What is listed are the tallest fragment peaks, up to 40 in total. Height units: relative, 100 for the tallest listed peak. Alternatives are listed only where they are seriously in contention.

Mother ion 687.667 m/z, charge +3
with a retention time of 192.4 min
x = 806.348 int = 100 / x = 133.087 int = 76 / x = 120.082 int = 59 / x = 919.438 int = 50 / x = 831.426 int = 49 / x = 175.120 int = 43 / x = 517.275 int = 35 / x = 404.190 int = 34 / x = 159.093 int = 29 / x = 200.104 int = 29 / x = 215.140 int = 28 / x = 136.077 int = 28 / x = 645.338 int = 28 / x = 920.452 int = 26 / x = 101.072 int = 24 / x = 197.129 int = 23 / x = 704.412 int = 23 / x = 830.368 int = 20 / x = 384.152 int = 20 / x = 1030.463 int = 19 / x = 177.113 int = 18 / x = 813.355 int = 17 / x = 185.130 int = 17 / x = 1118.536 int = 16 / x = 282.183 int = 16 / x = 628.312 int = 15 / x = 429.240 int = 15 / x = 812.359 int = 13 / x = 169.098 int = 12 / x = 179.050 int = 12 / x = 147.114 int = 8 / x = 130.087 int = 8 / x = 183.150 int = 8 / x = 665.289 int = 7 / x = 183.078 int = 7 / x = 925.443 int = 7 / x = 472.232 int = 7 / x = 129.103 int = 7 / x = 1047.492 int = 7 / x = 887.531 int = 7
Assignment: EIGPNDGFLAQLC[Carbamidomethyl]Q[Deamidated]LNDR, 90%
PTMs: carbamidomethylation on C13 and deamidation on Q14; Chemical formula: C87H137N25O31S; Calculated monoisotopic mass: 2059.9633 Da; Protein match: Dual specificity protein phosphatase 3 (DUSP3, P51452); Location: 159-176; Observed mass: 2059.979 Da
Matched peaks: 806.348 [y6] | 120.082 [F immonium] | 919.438 [y7] | 175.120 [y1] | 517.275 [y4] | 404.190 [y3] | 200.104 [internal AQ] | 215.140 [a2] | 101.072 [Q immonium] | 830.368 [b8] | 384.152 [internal GPND] | 1030.463 [y8-NH3] | 813.355 [b8-NH3] | 185.130 [internal LA] | 1118.536 [y9] | 628.312 [y5-H2O] | 812.359 [b8-H2O] | 665.289 [b7-H2O] | 925.443 [b9-H2O] | 1047.492 [y8]

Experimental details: The sample under study is from Homo sapiens. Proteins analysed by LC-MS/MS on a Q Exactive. Proteins were cut into peptides with trypsin. Fragmented using HCD.